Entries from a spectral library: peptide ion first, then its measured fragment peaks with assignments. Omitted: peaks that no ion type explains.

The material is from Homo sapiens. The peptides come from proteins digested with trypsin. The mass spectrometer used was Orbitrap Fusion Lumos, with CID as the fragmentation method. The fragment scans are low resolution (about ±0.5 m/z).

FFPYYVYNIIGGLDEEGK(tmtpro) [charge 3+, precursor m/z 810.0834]
451.34 [57] y1
452.31 [17] y1 isotope
508.38 [100] y2
509.34 [34] y2 isotope
554.83 [89] y8²⁺
611.41 [44] y9²⁺
637.40 [32] y3
667.92 [18] y10²⁺
724.86 [15] y11²⁺
766.38 [16] y4
817.42 [16] b6
856.43 [17] y13²⁺
881.45 [28] y5
980.43 [21] b7
1207.55 [18] b9
1320.64 [32] b10
Probability correct: 99%